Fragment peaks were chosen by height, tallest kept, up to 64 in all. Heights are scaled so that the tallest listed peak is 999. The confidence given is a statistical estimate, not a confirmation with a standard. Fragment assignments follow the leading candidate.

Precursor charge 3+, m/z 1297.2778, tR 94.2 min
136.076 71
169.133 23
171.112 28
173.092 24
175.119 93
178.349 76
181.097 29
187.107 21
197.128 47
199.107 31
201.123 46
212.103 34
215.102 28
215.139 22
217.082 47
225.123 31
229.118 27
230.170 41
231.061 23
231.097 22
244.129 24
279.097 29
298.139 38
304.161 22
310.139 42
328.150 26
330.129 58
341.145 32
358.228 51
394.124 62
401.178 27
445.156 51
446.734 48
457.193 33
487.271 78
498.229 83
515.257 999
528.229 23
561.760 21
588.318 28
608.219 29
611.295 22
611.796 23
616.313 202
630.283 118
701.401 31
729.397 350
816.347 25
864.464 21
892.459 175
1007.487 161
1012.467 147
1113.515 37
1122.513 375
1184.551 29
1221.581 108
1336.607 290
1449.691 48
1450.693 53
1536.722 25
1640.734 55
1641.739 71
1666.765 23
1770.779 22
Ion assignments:
  175.119 y1
  304.161 y2
  515.257 y4
  630.283 y5
  816.347 y7
  1012.467 y9
  1113.515 y10
  1184.551 y11
  1640.734 y15
  358.228 b1
  487.271 b2
  616.313 b3
  729.397 b4
  892.459 b5
  1007.487 b6
  1122.513 b7
  1221.581 b8
  1336.607 b9
  1449.691 b10
  1536.722 b11
  401.178 y3-17
  498.229 y4-17
  588.318 a3
  701.401 a4
  864.464 a5
  169.133 int(PV-28)
  171.112 int(AV)
  173.092 int(TA)
  181.097 int(PT-18)
  187.107 int(DV-28)
  197.128 int(PV)
  199.107 int(PT)
  201.123 int(LS)
  212.103 int(PN)
  215.102 int(DV)
  215.139 int(LT)
  217.082 int(SE)
  229.118 int(DL)
  231.061 int(DD)
  231.097 int(TE)
  244.129 int(TAA)
  279.097 int(YD)
  310.139 int(EPT-18)
  328.150 int(EPT)
  330.129 int(DDV)
  341.145 int(PNE)
  394.124 int(YDD)
  445.156 int(DDVD)
  457.193 int(EPTE)
  528.229 int(PTEEA)
  136.076 imm. Y
  230.170 cleaved tag
  1450.693 b10 M+1
  1641.739 y15 M+1
Peptide matches:
  [TMT6plex]-QEELYDDVDLSELTAAVEPTEEATPVADDPNER - 0.99
Mods: a TMT 6/10/11-plex tag on the N-terminus
Formula: C162[13C]4H258N39[15N]O67
Theoretical neutral mass: 3888.8116 Da
Mass error: +0.0 ppm
Explained intensity: 93%
Bonds covered: 20 of 32
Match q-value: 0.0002
Taxon: Homo sapiens
Observed mass: 3888.812 Da
Residues whose order the peaks leave open: E12-E18, P19-E22, P25-V26, A27-D28, P30-N31

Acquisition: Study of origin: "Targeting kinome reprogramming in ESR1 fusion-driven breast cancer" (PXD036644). Species listed for the study: Homo sapiens and Mus musculus. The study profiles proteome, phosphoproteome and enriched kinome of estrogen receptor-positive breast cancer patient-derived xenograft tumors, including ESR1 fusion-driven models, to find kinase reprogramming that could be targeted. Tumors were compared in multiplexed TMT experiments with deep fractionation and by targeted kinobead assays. Sample details: material: patient-derived xenograft tumor; clinical group: ER-positive breast cancer; fraction: 04. The digesting enzyme was trypsin. Fragmentation was carried out by HCD, with LTQ Orbitrap as the instrument.